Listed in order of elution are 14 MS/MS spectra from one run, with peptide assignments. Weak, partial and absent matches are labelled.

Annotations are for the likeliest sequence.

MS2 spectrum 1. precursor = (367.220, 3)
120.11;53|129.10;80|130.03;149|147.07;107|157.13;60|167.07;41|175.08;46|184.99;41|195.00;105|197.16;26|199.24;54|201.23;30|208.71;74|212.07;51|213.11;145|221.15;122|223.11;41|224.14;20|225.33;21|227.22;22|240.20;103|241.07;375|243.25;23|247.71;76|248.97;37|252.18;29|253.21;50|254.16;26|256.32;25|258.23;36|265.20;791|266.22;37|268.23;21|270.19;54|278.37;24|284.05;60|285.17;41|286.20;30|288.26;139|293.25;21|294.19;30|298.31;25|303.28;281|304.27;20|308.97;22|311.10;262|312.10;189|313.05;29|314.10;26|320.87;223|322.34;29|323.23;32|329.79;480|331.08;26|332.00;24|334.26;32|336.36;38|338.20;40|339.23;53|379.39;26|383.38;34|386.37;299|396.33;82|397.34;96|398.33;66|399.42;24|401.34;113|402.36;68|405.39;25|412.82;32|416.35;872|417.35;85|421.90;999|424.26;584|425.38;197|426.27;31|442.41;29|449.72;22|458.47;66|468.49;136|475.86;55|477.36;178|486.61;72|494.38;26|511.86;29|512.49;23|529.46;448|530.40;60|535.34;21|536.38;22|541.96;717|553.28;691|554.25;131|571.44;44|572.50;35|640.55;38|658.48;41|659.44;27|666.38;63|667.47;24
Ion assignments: 147.07 is y1 +K; 303.28 is y2 +R; 416.35 is y3 +I; 529.46 is y4 +L; 265.20 is y4++; 658.48 is y5 +E; 329.79 is y5++; 386.37 is y6++ +L; 421.90 is y7++ +A; 129.10 is y1-H2O; 320.87 is y5-H2O++; 240.20 is b2-H2O; 311.10 is b3-H2O; 468.49 is b8-H2O++; 477.36 is b8++ or y8-H2O++; 417.35 is y3 13C; 530.40 is y4 13C
Ranking:
  QEALELIRK (confidence 98%)

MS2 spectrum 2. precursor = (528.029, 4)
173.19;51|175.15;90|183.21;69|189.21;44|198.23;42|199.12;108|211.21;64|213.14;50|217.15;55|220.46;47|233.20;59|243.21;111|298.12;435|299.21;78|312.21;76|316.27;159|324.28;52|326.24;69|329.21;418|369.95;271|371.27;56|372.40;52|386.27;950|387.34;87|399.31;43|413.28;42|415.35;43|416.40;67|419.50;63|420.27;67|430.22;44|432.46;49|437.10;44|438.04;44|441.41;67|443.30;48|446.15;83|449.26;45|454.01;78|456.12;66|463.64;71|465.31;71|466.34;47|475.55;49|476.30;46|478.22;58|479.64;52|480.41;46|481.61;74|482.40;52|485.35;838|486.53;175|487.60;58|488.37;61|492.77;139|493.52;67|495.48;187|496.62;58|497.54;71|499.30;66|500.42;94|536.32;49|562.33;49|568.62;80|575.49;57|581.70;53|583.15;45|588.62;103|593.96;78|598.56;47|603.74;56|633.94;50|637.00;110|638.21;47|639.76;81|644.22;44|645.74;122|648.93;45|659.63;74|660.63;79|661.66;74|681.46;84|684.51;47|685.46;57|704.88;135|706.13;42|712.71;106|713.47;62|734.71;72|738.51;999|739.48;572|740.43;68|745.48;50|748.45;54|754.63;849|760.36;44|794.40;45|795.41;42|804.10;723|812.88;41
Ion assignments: 175.15 is y1 +R; 329.21 is y3 +PG; 386.27 is y4 +G; 485.35 is y5 +V; 243.21 is y5++; 316.27 is b6++; 754.63 is b14-H2O++; 804.10 is b15-H2O++; 645.74 is b19+++ or y12-NH3++; 704.88 is y13++ or b13-H2O++; 387.34 is y4 13C; 486.53 is y5 13C
Ranking:
  EAEEDGATKRPLEVVVGPGR (confidence 70%)
  none of these (confidence 30%)

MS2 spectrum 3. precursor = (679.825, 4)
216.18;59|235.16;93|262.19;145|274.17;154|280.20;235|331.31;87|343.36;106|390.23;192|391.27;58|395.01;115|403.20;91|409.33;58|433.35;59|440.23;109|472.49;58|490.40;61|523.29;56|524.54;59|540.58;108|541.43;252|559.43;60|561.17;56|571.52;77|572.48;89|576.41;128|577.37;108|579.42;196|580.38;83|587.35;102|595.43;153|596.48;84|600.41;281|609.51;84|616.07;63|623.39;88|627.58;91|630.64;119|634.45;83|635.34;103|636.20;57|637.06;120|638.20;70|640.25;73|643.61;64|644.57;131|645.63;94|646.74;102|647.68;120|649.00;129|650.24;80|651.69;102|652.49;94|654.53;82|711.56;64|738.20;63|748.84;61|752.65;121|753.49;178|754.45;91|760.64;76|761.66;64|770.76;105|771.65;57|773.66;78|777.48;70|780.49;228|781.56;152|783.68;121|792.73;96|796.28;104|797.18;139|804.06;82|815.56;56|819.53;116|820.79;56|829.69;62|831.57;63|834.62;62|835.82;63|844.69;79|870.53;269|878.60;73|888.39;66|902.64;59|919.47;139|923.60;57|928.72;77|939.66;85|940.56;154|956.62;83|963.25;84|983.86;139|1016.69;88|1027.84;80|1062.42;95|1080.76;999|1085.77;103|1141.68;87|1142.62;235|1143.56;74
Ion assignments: nothing assigned
Ranking: no reliable match

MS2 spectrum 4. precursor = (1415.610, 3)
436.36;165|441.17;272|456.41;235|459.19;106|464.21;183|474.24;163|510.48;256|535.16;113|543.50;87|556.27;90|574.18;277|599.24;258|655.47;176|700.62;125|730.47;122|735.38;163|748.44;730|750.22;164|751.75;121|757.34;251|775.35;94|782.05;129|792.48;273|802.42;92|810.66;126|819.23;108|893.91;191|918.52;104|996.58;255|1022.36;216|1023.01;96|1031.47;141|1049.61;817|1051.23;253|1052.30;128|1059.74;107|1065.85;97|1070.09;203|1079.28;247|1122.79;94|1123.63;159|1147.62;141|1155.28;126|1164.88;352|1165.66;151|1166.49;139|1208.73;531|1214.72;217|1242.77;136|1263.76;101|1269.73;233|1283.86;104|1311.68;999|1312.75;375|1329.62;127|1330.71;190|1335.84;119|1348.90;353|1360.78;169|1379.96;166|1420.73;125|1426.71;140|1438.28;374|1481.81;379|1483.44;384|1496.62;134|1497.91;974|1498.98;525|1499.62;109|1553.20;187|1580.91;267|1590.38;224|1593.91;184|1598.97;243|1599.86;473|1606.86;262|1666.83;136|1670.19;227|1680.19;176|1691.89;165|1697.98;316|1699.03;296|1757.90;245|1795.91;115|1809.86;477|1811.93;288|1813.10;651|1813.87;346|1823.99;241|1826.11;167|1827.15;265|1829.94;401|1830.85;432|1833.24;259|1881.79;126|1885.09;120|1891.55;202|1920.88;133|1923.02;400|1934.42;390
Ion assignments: 510.48 is y4; 748.44 is y6 +HT; 1049.61 is y8 +WD; 1164.88 is y9 +D; 1311.68 is y10 +F; 1426.71 is y11 +D; 1497.91 is y12 +A; 1829.94 is y15 +C[Carbamidomethyl]GD; 1438.28 is y25++; 810.66 is b8; 456.41 is b9++ +T; 1242.77 is b12 +ETT; 1697.98 is b16; 1826.11 is b17 +K; 1079.28 is b20++ +SED; 1208.73 is b23++ +GSD; 1691.89 is b31++; 730.47 is y6-H2O; 1147.62 is y9-NH3; 1811.93 is y15-H2O; 655.47 is b7-H2O; 792.48 is b8-H2O; 1123.63 is b11-H2O; 1481.81 is b14-H2O; 1580.91 is b15-H2O; 1214.72 is a12; 1598.97 is b15 or b30++; 1312.75 is y10 13C; 1498.98 is y12 13C; 1699.03 is b16 13C; 1830.85 is y15 13C
Ranking:
  TVTNAEGHTETTKEVVKSEDGSDC[Carbamidomethyl]GDADFDWDHTFSTR (confidence 99%)

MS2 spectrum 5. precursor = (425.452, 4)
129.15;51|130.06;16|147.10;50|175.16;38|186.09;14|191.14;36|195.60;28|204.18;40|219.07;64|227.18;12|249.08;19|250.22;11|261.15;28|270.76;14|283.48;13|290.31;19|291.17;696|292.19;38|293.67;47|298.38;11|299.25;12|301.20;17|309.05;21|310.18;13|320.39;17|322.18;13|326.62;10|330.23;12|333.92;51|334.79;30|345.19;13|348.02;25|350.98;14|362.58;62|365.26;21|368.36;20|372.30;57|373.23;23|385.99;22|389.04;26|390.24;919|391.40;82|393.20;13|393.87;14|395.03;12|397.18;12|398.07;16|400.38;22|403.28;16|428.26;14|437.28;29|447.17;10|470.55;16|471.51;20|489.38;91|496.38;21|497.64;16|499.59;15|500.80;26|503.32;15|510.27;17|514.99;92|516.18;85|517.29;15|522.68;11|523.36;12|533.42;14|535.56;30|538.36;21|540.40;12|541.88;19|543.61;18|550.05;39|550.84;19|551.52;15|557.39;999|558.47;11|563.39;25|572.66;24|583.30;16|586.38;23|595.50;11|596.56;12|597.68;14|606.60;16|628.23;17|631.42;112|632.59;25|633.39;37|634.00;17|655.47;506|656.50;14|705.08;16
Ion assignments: nothing assigned
Ranking: unidentified

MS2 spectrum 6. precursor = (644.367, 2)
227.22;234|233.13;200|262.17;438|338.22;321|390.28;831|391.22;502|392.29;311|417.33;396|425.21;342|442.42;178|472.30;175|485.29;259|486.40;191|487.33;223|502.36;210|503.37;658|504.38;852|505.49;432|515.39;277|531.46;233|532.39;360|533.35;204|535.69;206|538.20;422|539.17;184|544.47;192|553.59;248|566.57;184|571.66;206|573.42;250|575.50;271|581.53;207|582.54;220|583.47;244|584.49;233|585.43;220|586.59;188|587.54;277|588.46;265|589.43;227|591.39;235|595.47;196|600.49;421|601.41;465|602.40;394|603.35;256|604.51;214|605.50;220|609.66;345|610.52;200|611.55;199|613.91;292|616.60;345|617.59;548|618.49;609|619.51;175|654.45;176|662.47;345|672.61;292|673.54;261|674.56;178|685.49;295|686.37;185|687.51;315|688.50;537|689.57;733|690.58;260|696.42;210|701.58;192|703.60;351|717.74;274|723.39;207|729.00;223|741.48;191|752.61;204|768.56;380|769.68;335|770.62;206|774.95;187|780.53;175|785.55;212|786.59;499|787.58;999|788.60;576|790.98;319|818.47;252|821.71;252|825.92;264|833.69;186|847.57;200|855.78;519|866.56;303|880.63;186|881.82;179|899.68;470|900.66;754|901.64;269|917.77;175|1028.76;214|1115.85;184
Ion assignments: 262.17 is y2 +SR; 390.28 is y3 +Q; 503.37 is y4 +L; 687.51 is y6 +AL; 786.59 is y7 +V; 502.36 is b5; 601.41 is b6 +V; 785.55 is b8 +AL; 583.47 is b6-H2O; 654.45 is b7-H2O; 880.63 is b9-H2O
Ranking:
  ALTSEVALLQSR (confidence 70%)
  none of these (confidence 30%)

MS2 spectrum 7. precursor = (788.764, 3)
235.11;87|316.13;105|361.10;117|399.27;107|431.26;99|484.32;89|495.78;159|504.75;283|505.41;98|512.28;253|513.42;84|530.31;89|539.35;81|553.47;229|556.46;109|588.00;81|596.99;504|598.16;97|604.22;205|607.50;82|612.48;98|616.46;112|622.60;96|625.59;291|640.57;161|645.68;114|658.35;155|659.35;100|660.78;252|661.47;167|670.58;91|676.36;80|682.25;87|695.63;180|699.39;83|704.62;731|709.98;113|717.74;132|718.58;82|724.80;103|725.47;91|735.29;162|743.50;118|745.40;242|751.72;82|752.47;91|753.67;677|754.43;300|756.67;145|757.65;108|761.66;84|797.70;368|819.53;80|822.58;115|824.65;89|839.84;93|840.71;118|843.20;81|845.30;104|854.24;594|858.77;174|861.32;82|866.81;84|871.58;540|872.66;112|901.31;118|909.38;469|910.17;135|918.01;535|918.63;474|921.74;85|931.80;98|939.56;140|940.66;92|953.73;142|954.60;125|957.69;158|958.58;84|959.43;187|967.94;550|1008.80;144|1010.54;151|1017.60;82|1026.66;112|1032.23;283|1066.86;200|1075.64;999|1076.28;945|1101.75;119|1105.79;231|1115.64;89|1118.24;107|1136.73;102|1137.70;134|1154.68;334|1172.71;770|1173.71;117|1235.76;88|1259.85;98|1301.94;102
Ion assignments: 871.58 is y9; 1008.80 is y10 +H; 1105.79 is y11 +P; 596.99 is y12++ +S; 625.59 is y13++ +G; 704.62 is y15++ +SA; 797.70 is y17++ +SV; 854.24 is y18++ +L; 918.01 is y19++ +Q; 967.94 is y20++ +V; 1032.23 is y21++ +E; 1075.64 is y22++ +S; 431.26 is b4; 530.31 is b5 +V; 658.35 is b6 +Q; 957.69 is b9 +LSV; 1115.64 is b11 +SA; 1172.71 is b12 +G; 1259.85 is b13 +S; 939.56 is b9-H2O; 872.66 is y9 13C; 940.66 is b9-H2O 13C; 958.58 is b9 13C; 1173.71 is b12 13C
Ranking:
  TISEVQLSVSAGSPHPAVGSLTVK (confidence 99%)

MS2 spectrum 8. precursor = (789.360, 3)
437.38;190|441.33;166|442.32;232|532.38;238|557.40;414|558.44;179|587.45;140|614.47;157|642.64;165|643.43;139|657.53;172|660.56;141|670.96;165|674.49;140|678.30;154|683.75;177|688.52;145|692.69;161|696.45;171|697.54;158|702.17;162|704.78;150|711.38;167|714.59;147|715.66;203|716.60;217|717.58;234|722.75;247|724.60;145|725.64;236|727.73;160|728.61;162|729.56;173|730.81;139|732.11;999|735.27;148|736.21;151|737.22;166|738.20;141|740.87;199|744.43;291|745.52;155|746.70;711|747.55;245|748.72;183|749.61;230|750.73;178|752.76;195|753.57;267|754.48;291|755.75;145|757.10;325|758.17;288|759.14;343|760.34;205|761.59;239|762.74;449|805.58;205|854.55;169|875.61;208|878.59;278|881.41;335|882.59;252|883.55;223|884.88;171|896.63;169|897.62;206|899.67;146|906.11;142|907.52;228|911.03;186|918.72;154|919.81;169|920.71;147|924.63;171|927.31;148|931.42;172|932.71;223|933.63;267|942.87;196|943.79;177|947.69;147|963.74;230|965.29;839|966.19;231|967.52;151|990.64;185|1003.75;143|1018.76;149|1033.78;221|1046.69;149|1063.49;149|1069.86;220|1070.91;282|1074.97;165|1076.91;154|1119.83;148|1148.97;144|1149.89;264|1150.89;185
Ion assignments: nothing assigned
Ranking: unidentified

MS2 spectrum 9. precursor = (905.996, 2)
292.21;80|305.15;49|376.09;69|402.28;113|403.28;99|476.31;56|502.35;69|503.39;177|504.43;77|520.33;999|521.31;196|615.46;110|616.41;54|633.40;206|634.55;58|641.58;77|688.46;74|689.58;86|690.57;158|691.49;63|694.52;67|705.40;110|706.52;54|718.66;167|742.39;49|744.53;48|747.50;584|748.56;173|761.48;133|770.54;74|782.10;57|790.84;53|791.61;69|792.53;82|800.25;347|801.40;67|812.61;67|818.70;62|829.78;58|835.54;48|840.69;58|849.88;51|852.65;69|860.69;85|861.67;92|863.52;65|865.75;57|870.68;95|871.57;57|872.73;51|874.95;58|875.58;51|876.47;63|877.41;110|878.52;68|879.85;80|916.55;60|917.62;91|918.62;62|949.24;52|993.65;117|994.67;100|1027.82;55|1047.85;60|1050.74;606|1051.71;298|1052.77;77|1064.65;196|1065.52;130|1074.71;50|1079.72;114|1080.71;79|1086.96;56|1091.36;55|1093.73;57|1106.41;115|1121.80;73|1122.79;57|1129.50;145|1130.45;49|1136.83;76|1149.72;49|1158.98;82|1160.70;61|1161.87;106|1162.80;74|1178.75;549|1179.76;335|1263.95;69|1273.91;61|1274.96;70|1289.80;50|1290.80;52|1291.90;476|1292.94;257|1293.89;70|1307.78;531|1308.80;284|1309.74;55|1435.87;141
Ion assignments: 520.33 is y4; 690.57 is y6 +GI; 747.50 is y7 +G; 993.65 is y9 +VF; 1050.74 is y10 +G; 1178.75 is y11 +Q; 1307.78 is y12 +E; 1435.87 is y13 +K; 718.66 is y13++; 800.25 is y14++ +Y; 504.43 is b4; 761.48 is b6 +EQ; 917.62 is b8 +GV; 1064.65 is b9 +F; 1121.80 is b10 +G; 1291.90 is b12 +GI; 502.35 is y4-H2O; 503.39 is y4-NH3; 876.47 is y8-H2O; 1289.80 is y12-H2O; 1290.80 is y12-NH3; 744.53 is b6-NH3; 1093.73 is a10; 615.46 is b5-H2O or y5-H2O; 633.40 is y5 or b5; 521.31 is y4 13C; 691.49 is y6 13C; 748.56 is y7 13C; 918.62 is b8 13C; 1051.71 is y10 13C; 1065.52 is b9 13C; 1122.79 is b10 13C; 1179.76 is y11 13C; 1292.94 is b12 13C; 1308.80 is y12 13C
Ranking:
  LVYKEQGVFGGIPTFR (confidence 99%)

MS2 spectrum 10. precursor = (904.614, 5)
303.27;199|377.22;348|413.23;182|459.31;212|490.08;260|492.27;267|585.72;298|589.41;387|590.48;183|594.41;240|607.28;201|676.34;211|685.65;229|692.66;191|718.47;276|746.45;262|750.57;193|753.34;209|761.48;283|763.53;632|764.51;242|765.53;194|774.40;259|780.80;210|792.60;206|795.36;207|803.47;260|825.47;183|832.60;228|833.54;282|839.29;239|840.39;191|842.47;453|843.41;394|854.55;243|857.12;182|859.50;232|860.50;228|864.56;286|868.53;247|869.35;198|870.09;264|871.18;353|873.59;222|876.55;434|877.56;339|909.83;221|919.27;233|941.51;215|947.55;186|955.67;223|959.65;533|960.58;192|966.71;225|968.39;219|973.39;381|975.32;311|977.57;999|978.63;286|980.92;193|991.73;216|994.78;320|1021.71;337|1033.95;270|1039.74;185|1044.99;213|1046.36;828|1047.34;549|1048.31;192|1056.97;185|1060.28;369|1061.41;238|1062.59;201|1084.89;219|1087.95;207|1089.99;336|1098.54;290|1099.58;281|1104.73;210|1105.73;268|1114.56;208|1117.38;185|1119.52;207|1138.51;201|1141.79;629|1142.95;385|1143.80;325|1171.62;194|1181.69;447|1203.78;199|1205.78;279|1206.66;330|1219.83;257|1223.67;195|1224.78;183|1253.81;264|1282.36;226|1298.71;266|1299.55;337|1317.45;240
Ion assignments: nothing assigned
Ranking: not identified

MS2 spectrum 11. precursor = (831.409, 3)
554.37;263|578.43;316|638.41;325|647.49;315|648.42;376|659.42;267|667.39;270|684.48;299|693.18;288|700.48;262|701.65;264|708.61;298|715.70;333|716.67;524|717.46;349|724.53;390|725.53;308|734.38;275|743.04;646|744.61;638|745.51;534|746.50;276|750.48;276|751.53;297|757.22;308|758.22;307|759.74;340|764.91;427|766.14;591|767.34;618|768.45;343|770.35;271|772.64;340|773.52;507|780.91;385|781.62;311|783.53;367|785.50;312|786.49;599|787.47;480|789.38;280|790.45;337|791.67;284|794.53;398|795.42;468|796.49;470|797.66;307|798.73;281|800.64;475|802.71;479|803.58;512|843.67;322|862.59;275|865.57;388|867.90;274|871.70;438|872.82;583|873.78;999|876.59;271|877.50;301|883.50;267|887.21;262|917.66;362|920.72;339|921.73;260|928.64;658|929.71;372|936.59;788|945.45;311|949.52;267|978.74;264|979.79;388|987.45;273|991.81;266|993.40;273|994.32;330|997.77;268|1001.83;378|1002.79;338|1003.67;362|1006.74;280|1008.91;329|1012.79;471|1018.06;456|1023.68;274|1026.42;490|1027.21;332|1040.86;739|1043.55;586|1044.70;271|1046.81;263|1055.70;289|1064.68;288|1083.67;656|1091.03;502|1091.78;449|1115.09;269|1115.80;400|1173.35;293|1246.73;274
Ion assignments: nothing assigned
Ranking: none found

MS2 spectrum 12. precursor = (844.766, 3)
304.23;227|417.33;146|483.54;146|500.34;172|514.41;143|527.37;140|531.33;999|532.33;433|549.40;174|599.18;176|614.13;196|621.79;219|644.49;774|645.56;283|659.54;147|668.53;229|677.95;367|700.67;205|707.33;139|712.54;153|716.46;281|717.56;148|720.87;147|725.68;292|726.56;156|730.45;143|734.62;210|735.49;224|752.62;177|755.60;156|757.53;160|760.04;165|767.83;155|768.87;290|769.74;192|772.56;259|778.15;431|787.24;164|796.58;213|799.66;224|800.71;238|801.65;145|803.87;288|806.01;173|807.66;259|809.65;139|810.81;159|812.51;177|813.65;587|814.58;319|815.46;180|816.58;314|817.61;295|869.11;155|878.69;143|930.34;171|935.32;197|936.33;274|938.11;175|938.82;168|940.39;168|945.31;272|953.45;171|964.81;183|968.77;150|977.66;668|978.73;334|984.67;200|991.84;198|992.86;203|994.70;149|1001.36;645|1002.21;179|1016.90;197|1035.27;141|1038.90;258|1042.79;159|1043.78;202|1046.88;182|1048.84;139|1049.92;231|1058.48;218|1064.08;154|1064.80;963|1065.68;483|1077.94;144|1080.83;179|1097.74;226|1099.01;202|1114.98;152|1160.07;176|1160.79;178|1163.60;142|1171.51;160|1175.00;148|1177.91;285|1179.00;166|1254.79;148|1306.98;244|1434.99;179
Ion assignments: 304.23 is y2 +ER; 417.33 is y3 +L; 531.33 is y4 +N; 644.49 is y5 +L; 977.66 is y7 +FW; 1064.80 is y8 +S; 1177.91 is y9 +I; 1306.98 is y10 +E; 1434.99 is y11 +Q; 1016.90 is y18++; 500.34 is b4; 668.53 is b6 +PA; 755.60 is b7 +S; 812.51 is b8 +G; 984.67 is b10 +TA; 1097.74 is b11 +L; 549.40 is b11++; 677.95 is b13++ +QE; 734.62 is b14++ +I; 778.15 is b15++ +S; 1001.36 is b18++ +FWL; 1058.48 is b19++ +N; 1114.98 is b20++ +L; 514.41 is y4-NH3; 532.33 is y4 13C; 645.56 is y5 13C; 978.73 is y7 13C; 1065.68 is y8 13C; 1179.00 is y9 13C
Ranking:
  LDRDPASGTALQEISFWLNLER selected as M+1 (confidence 90%)

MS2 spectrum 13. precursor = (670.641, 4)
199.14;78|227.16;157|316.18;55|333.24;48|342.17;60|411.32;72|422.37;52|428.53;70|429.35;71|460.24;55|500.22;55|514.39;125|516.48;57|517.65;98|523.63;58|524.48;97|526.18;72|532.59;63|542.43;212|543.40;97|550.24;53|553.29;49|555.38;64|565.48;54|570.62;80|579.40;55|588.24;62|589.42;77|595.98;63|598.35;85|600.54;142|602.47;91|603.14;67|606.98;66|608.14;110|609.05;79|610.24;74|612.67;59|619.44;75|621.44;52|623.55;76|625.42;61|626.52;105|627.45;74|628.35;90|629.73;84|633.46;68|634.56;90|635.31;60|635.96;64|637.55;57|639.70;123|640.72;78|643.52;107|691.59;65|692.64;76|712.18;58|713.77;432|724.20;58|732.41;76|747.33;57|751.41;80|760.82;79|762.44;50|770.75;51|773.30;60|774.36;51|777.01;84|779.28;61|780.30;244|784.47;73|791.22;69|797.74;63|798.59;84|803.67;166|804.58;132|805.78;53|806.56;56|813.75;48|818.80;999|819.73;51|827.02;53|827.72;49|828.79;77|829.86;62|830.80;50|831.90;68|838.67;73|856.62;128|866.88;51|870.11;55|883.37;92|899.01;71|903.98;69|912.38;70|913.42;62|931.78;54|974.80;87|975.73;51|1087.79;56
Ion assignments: 333.24 is y2 +WK; 619.44 is y5 +SAK; 803.67 is y7 +AL; 1087.79 is y10 +NAV; 780.30 is y21+++; 818.80 is y22+++ +D; 856.62 is y23+++ +L; 227.16 is b2 +LL; 429.35 is b4 +DS; 542.43 is b5 +L; 639.70 is b6 +P; 883.37 is b8 +ED; 974.80 is b18++; 602.47 is y5-NH3; 524.48 is b5-H2O; 713.77 is y19+++ or y13++; 543.40 is b5 13C
Ranking:
  LLDSLPEDTRLILLNAVALSAKWK (confidence 99%)

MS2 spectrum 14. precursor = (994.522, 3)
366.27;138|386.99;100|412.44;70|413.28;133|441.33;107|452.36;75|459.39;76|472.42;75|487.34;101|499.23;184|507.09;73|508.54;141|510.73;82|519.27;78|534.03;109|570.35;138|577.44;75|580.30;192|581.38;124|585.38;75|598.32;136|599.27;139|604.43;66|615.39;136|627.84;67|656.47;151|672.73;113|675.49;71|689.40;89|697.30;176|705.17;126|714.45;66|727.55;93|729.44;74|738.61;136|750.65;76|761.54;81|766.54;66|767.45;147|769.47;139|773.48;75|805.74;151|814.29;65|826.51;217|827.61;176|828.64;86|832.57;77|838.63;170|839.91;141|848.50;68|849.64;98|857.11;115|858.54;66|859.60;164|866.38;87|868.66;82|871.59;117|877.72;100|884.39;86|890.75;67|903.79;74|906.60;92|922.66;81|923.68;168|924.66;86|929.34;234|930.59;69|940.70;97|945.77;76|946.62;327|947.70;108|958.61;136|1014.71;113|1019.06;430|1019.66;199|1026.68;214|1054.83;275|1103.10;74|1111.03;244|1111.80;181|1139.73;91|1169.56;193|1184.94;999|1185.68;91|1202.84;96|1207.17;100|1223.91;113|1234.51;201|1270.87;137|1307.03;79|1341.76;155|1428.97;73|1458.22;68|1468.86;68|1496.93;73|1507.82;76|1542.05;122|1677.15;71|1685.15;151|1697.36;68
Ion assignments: 413.28 is y3 +THR; 585.38 is y5 +GD; 656.47 is y6 +A; 769.47 is y7 +L; 826.51 is y8 +G; 1026.68 is y10 +SL; 1139.73 is y11 +L; 1270.87 is y12 +M; 1341.76 is y13 +A; 1111.03 is y23++; 615.39 is b7; 946.62 is b10 +FLA; 598.32 is b7-NH3; 858.54 is b9-NH3; 947.70 is b10 13C
Ranking:
  AGSADNVFLAPVGVSAALAMLSLGLAGDTHR (confidence 90%)

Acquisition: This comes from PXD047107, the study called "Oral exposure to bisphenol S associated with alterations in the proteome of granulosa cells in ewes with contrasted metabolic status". Taxonomy: Ovis aries. Conditions of this sample: strain: Ile-de-France; material: granulosa cells from preovulatory follicles; fraction: gel band 1. Digestion protease: trypsin. The data come from LTQ Orbitrap Velos. MS2 resolution: low (0.5 m/z tolerance).